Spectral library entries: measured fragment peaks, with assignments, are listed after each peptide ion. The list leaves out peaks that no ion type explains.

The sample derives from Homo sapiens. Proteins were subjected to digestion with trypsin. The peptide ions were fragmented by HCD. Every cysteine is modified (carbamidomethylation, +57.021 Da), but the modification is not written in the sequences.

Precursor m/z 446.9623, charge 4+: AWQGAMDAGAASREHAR
129.067   40 = int GA
159.077   46 = int AS
159.092   115 = Imm-W
175.119   171 = y1+
230.129   188 = a2+
247.075   81 = int MD
257.125   63 = int QGA
258.124   197 = b2+
378.200   65 = y6++
383.217   53 = y3+
386.180   74 = b3+
405.204   46 = y7-NH3++
413.718   272 = y7++
443.199   92 = b4+
449.236   211 = y8++
469.230   91 = y9-NH3++
477.747   999 = y9++
512.257   56 = y4+
513.265   747 = y10++
561.775   110 = y11-H2O++
562.268   46 = y11-NH3++
570.779   784 = y11++
627.295   52 = y12-H2O++
636.300   174 = y12++
671.814   66 = y13++
700.328   84 = y14++
738.367   55 = y6-NH3+
760.308   51 = b7+
809.401   45 = y7-NH3+
How sure: very strong